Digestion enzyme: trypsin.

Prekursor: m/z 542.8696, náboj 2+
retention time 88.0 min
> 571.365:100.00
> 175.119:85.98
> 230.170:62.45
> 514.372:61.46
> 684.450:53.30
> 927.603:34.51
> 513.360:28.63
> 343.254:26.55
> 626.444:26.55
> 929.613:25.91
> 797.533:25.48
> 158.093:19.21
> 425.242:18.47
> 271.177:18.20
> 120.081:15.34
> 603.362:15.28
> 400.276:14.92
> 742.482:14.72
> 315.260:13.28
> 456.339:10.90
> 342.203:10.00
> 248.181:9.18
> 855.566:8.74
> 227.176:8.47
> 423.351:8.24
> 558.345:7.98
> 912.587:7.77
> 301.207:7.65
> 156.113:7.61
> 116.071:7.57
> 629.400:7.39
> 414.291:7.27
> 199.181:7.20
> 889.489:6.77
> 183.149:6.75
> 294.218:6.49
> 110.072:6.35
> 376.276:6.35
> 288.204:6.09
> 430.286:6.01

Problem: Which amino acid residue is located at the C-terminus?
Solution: Arginine (R).

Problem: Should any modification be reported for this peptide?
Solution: Yes. Modification list: a TMT 6/10/11-plex tag on the N-terminus.

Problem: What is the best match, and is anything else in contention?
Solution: [TMT6plex]-LLDILLR 99%

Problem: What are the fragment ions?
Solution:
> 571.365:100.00 [b3]
> 175.119:85.98 [y1]
> 230.170:62.45 [tag ion]
> 514.372:61.46 [y4]
> 684.450:53.30 [b4]
> 927.603:34.51 [?]
> 513.360:28.63 [?]
> 343.254:26.55 [b1]
> 626.444:26.55 [?]
> 929.613:25.91 [?]
> 797.533:25.48 [b5]
> 158.093:19.21 [y1-NH3]
> 425.242:18.47 [?]
> 271.177:18.20 [y2-NH3]
> 120.081:15.34 [?]
> 603.362:15.28 [?]
> 400.276:14.92 [?]
> 742.482:14.72 [y6]
> 315.260:13.28 [a1]
> 456.339:10.90 [b2]
> 342.203:10.00 [int. LDI]
> 248.181:9.18 [?]
> 855.566:8.74 [?]
> 227.176:8.47 [int. IL]
> 423.351:8.24 [?]
> 558.345:7.98 [?]
> 912.587:7.77 [?]
> 301.207:7.65 [?]
> 156.113:7.61 [?]
> 116.071:7.57 [?]
> 629.400:7.39 [y5]
> 414.291:7.27 [?]
> 199.181:7.20 [int. IL-CO]
> 889.489:6.77 [?]
> 183.149:6.75 [?]
> 294.218:6.49 [?]
> 110.072:6.35 [?]
> 376.276:6.35 [?]
> 288.204:6.09 [y2]
> 430.286:6.01 [?]
Likely interfering peptide: [TMT6plex]-AVLLIGSAAPLFAR (3+, m/z 543.34): b2 400.276, b3 513.360, y5 603.362, b4 626.444, y9 889.489